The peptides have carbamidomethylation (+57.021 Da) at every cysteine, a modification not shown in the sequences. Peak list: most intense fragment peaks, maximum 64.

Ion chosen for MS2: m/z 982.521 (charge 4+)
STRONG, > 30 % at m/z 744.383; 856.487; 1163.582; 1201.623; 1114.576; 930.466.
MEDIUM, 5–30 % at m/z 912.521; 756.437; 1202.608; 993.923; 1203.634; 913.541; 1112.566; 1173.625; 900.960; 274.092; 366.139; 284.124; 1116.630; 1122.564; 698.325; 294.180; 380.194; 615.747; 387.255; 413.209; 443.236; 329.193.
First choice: [Carbamyl]-SREFHRKYRIPADVDPLTITSSLSSDGVLTVNGPR - low, 60% or another sequence or form - low, 40%
Precursor neutral mass: 3926.055 Da
Fragment matches: 329.193 y3; 443.236 y4; 756.437 y7; 912.521 y9; 1114.576 y11; 1201.623 y12; 1163.582 y23-NH3++; 284.124 int. PAD

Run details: Sampled organism(s): Homo sapiens. Sample conditions: material: colon mucosa biopsy; clinical group: rheumatoid arthritis, gastrointestinal healthy; method: label-free LC-MS/MS, Q Exactive Plus, positive DDA. Precursor fragmentation: HCD.